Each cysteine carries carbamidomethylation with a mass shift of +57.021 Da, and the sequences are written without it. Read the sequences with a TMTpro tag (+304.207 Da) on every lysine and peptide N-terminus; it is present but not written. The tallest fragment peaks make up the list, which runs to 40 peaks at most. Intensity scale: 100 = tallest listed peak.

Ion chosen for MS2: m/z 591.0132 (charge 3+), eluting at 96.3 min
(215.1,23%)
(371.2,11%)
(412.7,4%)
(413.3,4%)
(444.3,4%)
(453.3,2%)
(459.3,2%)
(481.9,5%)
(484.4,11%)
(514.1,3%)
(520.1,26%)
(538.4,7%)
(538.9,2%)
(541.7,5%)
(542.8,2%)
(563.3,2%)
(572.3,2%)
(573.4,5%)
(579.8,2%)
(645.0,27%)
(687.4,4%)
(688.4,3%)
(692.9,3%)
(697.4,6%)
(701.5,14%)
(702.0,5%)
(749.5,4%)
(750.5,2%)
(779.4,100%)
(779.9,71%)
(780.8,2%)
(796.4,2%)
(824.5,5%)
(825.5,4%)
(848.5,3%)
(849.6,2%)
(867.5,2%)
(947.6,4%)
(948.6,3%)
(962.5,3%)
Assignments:
- 459.3: y5
- 572.3: y6 +L
- 687.4: y7 +D
- 824.5: y8 +H
- 412.7: y8^2
- 749.5: b4
- 848.5: b5 +V
- 947.6: b6 +V
- 371.2: y4-17
- 453.3: y9-18^2
- 750.5: b4 M+1
Proposed peptide: TIVMVVHDLAAAAR [90%]
Modifications: only the fixed ones
Formula: C72[13C]7H136N20[15N]2O21S
Mass error: +1.8 ppm
Share of listed intensity explained: 11%
Bond coverage: 6 of 13
From protein: ABC-type cobalamin/Fe3+-siderophores transport system, ATPase component (KY5_3420c, A0A291QA50)
Precursor neutral mass: 1770.018 Da
Residues the ladder does not order: T1-M4, A10-R14

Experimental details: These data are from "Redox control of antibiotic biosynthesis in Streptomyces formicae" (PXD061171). Sampled organism(s): Streptomyces formicae. The sample: material: whole-cell biomass; medium: SFM agar; time: 5 days growth. The protease used was trypsin. MS instrument: Orbitrap Eclipse | fragmentation: CID. Fragment tolerance: 0.5 m/z.